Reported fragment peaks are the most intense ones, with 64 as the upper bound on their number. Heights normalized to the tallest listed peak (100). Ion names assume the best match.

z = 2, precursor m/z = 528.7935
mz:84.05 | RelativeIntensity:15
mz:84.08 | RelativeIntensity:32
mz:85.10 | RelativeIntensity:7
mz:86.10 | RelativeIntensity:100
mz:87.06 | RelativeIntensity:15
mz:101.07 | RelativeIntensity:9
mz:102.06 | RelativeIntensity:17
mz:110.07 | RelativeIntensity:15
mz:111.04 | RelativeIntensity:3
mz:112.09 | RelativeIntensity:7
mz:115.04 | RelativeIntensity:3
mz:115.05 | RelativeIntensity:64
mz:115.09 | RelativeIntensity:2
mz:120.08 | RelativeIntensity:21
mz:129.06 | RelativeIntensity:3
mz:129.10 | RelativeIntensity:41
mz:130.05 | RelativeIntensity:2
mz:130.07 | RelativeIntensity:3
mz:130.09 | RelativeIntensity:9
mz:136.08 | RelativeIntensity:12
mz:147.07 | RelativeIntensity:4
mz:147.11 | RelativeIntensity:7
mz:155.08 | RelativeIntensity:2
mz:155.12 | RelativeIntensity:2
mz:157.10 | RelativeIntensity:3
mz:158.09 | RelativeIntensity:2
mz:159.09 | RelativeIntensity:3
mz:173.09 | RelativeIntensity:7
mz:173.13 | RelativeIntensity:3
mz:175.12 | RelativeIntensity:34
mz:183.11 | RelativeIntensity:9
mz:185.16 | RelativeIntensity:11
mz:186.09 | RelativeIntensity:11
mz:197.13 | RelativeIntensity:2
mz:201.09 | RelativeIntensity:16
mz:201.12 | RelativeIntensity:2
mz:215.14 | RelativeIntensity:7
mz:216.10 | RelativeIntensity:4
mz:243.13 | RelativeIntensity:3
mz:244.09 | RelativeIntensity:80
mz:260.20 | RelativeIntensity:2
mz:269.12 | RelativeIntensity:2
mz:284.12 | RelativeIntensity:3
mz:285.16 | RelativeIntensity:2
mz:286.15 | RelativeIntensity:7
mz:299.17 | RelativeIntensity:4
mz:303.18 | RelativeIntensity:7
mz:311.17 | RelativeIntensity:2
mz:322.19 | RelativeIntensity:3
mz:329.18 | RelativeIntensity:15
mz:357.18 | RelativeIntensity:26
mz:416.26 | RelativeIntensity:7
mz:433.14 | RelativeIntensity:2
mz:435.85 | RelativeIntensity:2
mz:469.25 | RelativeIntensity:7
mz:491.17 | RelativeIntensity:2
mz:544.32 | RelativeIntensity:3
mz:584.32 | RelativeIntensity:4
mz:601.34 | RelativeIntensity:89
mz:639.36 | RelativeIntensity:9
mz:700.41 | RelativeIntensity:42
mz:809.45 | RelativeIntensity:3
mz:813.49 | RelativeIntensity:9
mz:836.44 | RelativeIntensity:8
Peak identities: {"y1": 175.12, "y2": 303.18, "y3": 416.26, "y4": 544.32, "y5": 601.34, "y6": 700.41, "y7": 813.49, "b1": 115.05, "b2": 244.09, "b3": 357.18, "y1-NH3": 158.09, "y2-NH3": 286.15, "y5-NH3": 584.32, "a1": 87.06, "a2": 216.10, "a3": 329.18, "int VG-CO": 129.10, "int VG": 157.10, "int GQ": 186.09, "int EL-CO": 215.14, "int EL": 243.13, "int VGQ": 285.16, "int GQL": 299.17, "Imm-E-H2O": 84.05, "Imm-L/I": 86.10, "Imm-Q": 101.07, "Imm-E": 102.06, "Imm-R-NH3": 112.09}
Possible sequences:
1. [Carbamyl]-AELVGQLQR (confident, 99%)
Mods: carbamylation on the N-terminus; Elemental formula: C44H77N15O15; Calculated mass: 1055.5724 Da; Share of listed intensity explained: 73%; Bonds covered: 8 of 8; Organism: Homo sapiens; Observed mass: 1055.572 Da; Order taken from the database: none

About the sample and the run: Species sampled: Homo sapiens. Experimental condition: material: lung tissue; clinical group: lung squamous cell carcinoma tumor; method: label-free LC-MS/MS, Q Exactive, basic reversed-phase fractionation; fraction: bRPLC fraction 11. The proteins had been digested by trypsin. Which fragmentation method? HCD.